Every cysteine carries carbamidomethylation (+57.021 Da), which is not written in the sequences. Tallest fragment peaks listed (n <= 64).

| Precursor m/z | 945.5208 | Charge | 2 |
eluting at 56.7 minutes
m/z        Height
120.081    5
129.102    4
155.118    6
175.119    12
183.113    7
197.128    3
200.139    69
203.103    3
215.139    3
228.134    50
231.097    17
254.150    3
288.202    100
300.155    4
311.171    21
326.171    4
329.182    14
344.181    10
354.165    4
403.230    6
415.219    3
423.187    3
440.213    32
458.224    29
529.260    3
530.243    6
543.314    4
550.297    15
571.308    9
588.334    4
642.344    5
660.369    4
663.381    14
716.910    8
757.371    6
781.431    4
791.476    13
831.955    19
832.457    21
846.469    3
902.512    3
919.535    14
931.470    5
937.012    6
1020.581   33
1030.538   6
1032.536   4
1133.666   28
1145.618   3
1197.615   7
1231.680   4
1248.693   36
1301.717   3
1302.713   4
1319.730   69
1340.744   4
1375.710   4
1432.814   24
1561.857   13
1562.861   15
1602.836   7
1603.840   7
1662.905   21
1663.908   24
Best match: NITEIADLTQKIFDLR
Confidence: 99%
PTMs: none | Precursor error: +0.6 ppm | Intensity explained: 91% | Bond coverage: 14 of 15 | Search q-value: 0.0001
Peak labels: 175.119 = y1, 288.202 = y2, 403.230 = y3, 550.297 = y4, 663.381 = y5, 791.476 = y6, 919.535 = y7, 1020.581 = y8, 1133.666 = y9, 1248.693 = y10, 1319.730 = y11, 660.369 = y11++, 1432.814 = y12, 716.910 = y12++, 1561.857 = y13, 781.431 = y13++, 1662.905 = y14, 831.955 = y14++, 228.134 = b2, 329.182 = b3, 458.224 = b4, 571.308 = b5, 642.344 = b6, 757.371 = b7, 1340.744 = b12, 1602.836 = b14, 902.512 = y7-NH3, 1301.717 = y11-H2O, 1302.713 = y11-NH3, 311.171 = b3-H2O, 440.213 = b4-H2O, 200.139 = a2, 543.314 = a5, 937.012 = precursor-NH3++, 197.128 = internal IT-H2O, 203.103 = internal TE-CO, 215.139 = internal IT, 231.097 = internal TE, 300.155 = internal IAD, 326.171 = internal ITE-H2O, 344.181 = internal ITE, 415.219 = internal TEIA, 120.081 = imm. F, 832.457 = y14++ M+1, 1562.861 = y13 M+1, 1603.840 = b14 M+1, 1663.908 = y14 M+1
Likely also present: KLDSLTTSFGFPVGAATLVDEVGVDVAK (3+), giving 588.334 = y6, 931.470 = y9, 1030.538 = y10, 1197.615 = b11

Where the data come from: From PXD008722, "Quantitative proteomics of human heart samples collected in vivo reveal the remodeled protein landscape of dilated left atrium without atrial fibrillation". Sample origin: Homo sapiens. The sample: material: right atrium biopsy; clinical group: mitral valve regurgitation; fraction: 5. Enzyme: trypsin. Precursors were fragmented using HCD; instrument: Q Exactive.